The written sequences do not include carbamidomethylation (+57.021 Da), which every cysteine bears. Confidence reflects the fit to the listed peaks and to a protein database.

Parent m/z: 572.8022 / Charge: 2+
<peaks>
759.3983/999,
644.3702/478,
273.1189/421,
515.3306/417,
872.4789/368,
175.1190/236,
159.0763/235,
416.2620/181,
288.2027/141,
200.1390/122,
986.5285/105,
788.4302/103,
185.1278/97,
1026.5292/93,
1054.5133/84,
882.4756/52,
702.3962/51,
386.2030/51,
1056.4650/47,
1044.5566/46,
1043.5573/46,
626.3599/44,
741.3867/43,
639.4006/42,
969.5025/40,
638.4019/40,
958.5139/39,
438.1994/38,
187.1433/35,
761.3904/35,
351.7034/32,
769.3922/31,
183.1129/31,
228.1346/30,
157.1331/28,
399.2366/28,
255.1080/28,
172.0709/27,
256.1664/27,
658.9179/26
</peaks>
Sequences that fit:
#1 TGNLDEVQIR: 0.99
Modifications: none
Elemental formula: C47H81N15O18
Bonds covered: 9 of 9
Measured neutral mass: 1143.590 Da
Order not shown by the fragments: none
Peak assignments: [(759.3983, "y6"), (644.3702, "y5"), (273.1189, "b3"), (515.3306, "y4"), (872.4789, "y7"), (175.1190, "y1"), (159.0763, "b2"), (416.2620, "y3"), (288.2027, "y2"), (200.1390, "int. NL-CO"), (986.5285, "y8"), (1026.5292, "y9-NH3"), (386.2030, "b4"), (1044.5566, "y9 iso1"), (1043.5573, "y9"), (626.3599, "y5-H2O"), (741.3867, "y6-H2O"), (969.5025, "y8-NH3"), (228.1346, "int. NL"), (399.2366, "y3-NH3"), (255.1080, "b3-H2O"), (172.0709, "int. GN")]

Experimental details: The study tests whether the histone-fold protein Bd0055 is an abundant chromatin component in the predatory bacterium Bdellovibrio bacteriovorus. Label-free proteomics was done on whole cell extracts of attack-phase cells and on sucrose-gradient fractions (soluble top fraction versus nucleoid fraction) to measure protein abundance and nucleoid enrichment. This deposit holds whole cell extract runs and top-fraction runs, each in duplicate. Sample details: organism: Bdellovibrio bacteriovorus; material: cells; extract: whole cell extract; method: Q Exactive, HCD, 120 min gradient. The peptides result from digestion with trypsin. Fragmentation was carried out by HCD.